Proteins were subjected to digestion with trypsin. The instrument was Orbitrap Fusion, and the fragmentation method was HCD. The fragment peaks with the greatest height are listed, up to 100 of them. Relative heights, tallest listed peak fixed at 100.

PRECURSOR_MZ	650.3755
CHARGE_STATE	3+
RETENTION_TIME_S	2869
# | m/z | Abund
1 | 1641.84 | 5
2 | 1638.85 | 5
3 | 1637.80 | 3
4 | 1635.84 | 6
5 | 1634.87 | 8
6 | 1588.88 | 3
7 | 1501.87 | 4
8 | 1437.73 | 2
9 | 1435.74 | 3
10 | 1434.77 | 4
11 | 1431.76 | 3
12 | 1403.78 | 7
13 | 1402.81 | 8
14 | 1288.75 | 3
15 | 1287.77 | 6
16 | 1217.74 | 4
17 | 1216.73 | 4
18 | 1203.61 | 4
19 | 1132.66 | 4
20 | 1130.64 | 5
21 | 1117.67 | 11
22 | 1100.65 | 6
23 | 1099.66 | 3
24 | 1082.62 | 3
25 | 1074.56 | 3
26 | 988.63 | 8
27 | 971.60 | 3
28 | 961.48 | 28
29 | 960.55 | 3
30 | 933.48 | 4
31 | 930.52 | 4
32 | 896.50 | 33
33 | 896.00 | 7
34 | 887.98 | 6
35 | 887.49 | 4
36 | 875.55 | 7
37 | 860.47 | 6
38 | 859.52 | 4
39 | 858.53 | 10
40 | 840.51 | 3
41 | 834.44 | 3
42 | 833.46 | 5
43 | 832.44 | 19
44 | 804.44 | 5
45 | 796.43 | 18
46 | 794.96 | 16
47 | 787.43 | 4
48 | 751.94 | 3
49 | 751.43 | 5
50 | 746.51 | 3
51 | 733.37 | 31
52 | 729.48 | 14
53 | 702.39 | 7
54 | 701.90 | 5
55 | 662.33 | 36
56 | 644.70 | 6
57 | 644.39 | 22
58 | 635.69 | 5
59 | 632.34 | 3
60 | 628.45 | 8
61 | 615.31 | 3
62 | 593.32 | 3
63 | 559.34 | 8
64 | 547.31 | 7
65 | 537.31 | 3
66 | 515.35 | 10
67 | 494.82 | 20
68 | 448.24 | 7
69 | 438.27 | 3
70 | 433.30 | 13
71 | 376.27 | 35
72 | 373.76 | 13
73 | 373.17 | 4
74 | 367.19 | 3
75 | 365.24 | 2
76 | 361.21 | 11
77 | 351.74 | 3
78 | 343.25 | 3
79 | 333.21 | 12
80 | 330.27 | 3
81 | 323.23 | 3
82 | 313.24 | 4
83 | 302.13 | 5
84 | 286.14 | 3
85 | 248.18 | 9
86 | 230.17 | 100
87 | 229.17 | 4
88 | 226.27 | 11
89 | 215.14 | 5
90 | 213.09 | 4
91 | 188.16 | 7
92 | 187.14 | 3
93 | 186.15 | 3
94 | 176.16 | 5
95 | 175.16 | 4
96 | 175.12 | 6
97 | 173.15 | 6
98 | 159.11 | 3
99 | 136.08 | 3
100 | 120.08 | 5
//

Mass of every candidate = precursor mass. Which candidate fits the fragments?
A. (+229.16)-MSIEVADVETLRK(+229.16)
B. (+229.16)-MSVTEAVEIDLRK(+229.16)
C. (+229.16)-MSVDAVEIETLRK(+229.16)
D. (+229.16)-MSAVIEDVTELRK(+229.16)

(C)
b and y ion matches: 15 for A, 11 for B, 27 for C and 12 for D.

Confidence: 0.99
Fragment matches:
m/z 230.17: tag ion
m/z 662.33: b4
m/z 376.27: y1
m/z 733.37: b5
m/z 961.48: b7
m/z 644.39: y9++
m/z 494.82: y6++
m/z 832.44: b6
m/z 794.96: y12++
m/z 729.48: y4-NH3
m/z 373.76: y4++
m/z 333.21: a1
m/z 361.21: b1
m/z 1117.67: y7
m/z 858.53: y5-NH3
m/z 515.35: y2-NH3
m/z 559.34: y7++
m/z 988.63: y6
m/z 1402.81: y10
m/z 875.55: y5
m/z 448.24: b2
m/z 547.31: b3
m/z 1100.65: y7-NH3
m/z 644.70: p-NH3+++
m/z 1287.77: y9
m/z 701.90: y10++
m/z 302.13: int. SVD
m/z 215.14: int. TL
m/z 1216.73: y8
m/z 1203.61: b9
m/z 373.17: int. SVDA
m/z 933.48: a7
m/z 1501.87: y11
m/z 787.43: b12++
m/z 746.51: y4
m/z 1074.56: b8
m/z 1099.66: y7-H2O
m/z 286.14: int. VDA
m/z 323.23: y3++
m/z 438.27: y5++
m/z 971.60: y6-NH3
m/z 187.14: int. TL-CO
m/z 365.24: y4-NH3++